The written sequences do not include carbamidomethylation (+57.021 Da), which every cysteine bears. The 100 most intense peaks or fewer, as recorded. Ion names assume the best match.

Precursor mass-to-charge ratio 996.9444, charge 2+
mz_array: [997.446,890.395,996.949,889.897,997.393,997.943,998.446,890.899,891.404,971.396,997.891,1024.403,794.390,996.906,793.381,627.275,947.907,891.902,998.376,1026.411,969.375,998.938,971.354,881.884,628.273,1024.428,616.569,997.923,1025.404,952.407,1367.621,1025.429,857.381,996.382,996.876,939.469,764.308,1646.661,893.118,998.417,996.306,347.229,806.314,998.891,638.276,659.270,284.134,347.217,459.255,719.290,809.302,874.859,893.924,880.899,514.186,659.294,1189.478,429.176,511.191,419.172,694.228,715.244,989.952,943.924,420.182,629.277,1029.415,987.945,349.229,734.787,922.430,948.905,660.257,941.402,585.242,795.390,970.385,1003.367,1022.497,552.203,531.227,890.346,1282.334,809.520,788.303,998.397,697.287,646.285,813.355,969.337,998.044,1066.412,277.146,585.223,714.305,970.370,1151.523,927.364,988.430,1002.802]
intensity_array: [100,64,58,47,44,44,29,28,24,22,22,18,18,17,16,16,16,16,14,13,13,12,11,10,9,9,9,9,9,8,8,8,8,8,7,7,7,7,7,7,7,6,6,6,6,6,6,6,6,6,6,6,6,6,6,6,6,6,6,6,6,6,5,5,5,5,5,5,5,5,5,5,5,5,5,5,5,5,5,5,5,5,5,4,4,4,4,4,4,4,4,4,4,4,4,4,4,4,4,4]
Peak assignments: 347.23 = y3; 793.38 = y6; 1022.50 = y8; 889.90 = y14²⁺; 627.28 = b5; 714.31 = b6; 971.40 = b8; 1646.66 = b13; 880.90 = y14-H2O²⁺; 987.95 = p-H2O²⁺; 988.43 = p-NH3²⁺; 996.95 = p²⁺; 628.27 = b5 isotope; 629.28 = b5 2nd isotope; 890.40 = y14²⁺ isotope; 890.90 = y14²⁺ 2nd isotope; 891.40 = y14²⁺ 3rd isotope; 997.45 = p²⁺ isotope; 997.94 = p²⁺ 2nd isotope
Top candidate: VDPWESEQTQWMETVK, probability 0.99
Mods: none
Calculated monoisotopic mass: 1991.8935 Da
Error: -9.7 ppm
Bond coverage: 6 of 15
Measured neutral mass: 1991.874 Da
Order taken from the database: V1-D2, P3-E5, E7-Q8, T9-Q10, W11-E13, T14-K16

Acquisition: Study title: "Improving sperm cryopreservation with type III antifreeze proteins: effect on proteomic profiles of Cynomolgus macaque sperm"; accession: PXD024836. The sample: organism: Macaca fascicularis; material: sperm. The protein sample was treated with trypsin for digestion. Analysis was carried out on timsTOF Pro.